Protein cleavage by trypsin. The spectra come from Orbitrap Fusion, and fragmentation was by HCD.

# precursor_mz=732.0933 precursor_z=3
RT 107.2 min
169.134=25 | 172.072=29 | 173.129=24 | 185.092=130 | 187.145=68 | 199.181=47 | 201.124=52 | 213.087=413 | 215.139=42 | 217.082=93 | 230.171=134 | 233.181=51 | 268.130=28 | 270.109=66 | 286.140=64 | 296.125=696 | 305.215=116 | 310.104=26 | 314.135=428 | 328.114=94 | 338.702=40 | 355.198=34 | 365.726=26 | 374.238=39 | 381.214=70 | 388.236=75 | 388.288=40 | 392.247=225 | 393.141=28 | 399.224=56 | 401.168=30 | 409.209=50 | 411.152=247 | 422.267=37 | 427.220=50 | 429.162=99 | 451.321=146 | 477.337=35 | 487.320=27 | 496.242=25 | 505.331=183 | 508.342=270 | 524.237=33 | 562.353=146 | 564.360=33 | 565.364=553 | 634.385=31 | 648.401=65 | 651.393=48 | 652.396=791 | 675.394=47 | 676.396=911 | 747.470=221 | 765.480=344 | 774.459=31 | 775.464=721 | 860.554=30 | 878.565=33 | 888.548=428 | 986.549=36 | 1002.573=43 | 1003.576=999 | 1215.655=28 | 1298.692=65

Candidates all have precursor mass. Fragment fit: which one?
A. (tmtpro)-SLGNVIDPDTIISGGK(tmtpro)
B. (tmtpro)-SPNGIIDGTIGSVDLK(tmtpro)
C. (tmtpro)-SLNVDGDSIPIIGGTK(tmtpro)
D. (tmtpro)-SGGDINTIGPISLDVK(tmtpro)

(A)
Ion matches (b and y): 14 for A, 2 for B, 3 for C and 2 for D.

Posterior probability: 99%
Ions assigned: GN internal = 172.072, IS-CO internal = 173.129, DP-CO internal = 185.092, TI-CO internal = 187.145, IS internal = 201.124, DP internal = 213.087, TI internal = 215.139, DT internal = 217.082, PDT-H2O internal = 296.125, whole tag = 305.215, PDT internal = 314.135, DPD internal = 328.114, y5-H2O 2+ = 374.238, b1 = 392.247, PDTI internal = 427.220, DPDT internal = 429.162, y1 = 451.321, a2 = 477.337, b2-H2O = 487.320, b2 = 505.331, y2 = 508.342, b3 = 562.353, y3 = 565.364, y4-H2O = 634.385, a4 = 648.401, y4 = 652.396, b4 = 676.396, y5-H2O = 747.470, y5 = 765.480, b5 = 775.464, y6-H2O = 860.554, y6 = 878.565, b6 = 888.548, b7-NH3 = 986.549, b7 = 1003.576, b9 = 1215.655, b10-H2O = 1298.692